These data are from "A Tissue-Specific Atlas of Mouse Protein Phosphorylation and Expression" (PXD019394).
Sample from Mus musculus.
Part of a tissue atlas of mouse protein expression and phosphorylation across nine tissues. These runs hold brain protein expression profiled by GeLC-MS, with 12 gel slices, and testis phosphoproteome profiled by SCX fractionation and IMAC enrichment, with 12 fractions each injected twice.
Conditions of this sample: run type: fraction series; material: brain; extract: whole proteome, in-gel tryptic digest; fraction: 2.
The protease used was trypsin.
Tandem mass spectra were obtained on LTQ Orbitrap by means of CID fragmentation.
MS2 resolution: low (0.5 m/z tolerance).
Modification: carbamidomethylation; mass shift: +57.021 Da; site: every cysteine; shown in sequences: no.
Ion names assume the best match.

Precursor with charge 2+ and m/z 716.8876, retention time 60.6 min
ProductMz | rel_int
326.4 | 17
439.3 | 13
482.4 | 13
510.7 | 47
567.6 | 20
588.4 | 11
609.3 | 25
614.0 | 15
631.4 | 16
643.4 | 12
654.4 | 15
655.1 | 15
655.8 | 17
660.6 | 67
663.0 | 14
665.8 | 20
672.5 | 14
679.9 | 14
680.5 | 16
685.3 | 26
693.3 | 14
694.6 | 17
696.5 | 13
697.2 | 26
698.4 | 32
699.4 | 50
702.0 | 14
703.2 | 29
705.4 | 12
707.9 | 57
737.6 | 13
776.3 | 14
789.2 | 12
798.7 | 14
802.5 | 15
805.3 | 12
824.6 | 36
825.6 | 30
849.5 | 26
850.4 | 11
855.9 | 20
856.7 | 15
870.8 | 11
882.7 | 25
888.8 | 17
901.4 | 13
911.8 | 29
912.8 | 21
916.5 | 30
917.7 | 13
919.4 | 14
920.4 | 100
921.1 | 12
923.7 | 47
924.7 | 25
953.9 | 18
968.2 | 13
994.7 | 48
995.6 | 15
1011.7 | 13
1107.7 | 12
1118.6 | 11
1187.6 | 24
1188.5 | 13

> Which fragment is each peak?
mz,ion
737.6,y_6
824.6,y_7
923.7,y_8
994.7,y_9
1107.7,y_10
660.6,y_12++
326.4,b_3
439.3,b_4
510.7,b_5
696.5,b_7
1187.6,b_11
482.4,a_5
609.3,y_5 or b_6
707.9,prec-H2O++
924.7,y_8 13C
995.6,y_9 13C
1188.5,b_11 13C

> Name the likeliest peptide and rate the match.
{"IPDIAVSQFTDVK": "99%"}

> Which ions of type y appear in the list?
y6, y7, y8, y9, y10 and y12.

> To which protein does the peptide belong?
Ral GTPase-activating protein subunit alpha-1 (Ralgapa1, Q6GYP7), residues 1257 to 1269.

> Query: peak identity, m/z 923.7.
The identity of the m/z 923.7 peak is y_8: the last 8 residues (VSQFTDVK), charge 1+.